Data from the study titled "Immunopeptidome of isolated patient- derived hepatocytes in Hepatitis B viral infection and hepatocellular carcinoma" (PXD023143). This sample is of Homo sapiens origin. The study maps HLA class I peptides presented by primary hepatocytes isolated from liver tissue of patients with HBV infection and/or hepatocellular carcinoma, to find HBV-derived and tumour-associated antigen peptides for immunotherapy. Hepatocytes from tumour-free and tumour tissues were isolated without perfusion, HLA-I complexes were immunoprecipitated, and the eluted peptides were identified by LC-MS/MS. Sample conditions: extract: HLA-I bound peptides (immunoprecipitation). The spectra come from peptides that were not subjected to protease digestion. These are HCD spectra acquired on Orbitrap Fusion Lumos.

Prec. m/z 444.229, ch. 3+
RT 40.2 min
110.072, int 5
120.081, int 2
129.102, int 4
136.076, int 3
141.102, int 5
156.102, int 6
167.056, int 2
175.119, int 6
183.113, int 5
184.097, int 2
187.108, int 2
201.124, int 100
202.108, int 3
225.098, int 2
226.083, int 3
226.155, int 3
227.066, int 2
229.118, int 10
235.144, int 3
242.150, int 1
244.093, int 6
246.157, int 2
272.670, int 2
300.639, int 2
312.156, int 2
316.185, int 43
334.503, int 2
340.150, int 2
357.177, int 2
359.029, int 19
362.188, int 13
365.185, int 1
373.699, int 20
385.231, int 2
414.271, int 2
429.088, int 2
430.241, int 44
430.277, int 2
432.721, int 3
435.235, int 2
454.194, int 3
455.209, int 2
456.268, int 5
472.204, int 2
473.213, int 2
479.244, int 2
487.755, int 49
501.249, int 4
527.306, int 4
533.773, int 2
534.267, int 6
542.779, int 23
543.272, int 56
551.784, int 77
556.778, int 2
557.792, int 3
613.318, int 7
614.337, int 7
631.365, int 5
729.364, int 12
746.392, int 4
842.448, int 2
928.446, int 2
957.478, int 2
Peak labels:
- y1, 175.12
- y2, 246.16
- y5^2, 272.67
- y6, 631.37
- y6^2, 316.19
- y7, 746.39
- y7^2, 373.70
- y8^2, 430.24
- y9^2, 487.76
- y10^2, 551.78
- b2, 229.12
- b3, 357.18
- b4, 472.20
- y3-17, 385.23
- y4-17, 456.27
- y5-17, 527.31
- y6-17, 614.34
- y7-17, 729.36
- y7-17^2, 365.19
- y8-17, 842.45
- y9-17, 957.48
- y9-17^2, 479.24
- y10-18^2, 542.78
- b3-17, 340.15
- b4-18, 454.19
- a2, 201.12
- internal-IQ, 242.15
- internal-QD, 244.09
Shortlist:
- DIQDIDSAARAR - 0.99
Mods: none; Formula: C53H91N19O21; Monoisotopic mass: 1329.6637 Da; Protein: Cadherin-related family member 2 (CDHR2, Q9BYE9); Location: 1083-1094; Species: Homo sapiens; Measured neutral mass: 1329.665 Da; Stretches of unproven order: D1-I2, A8-R10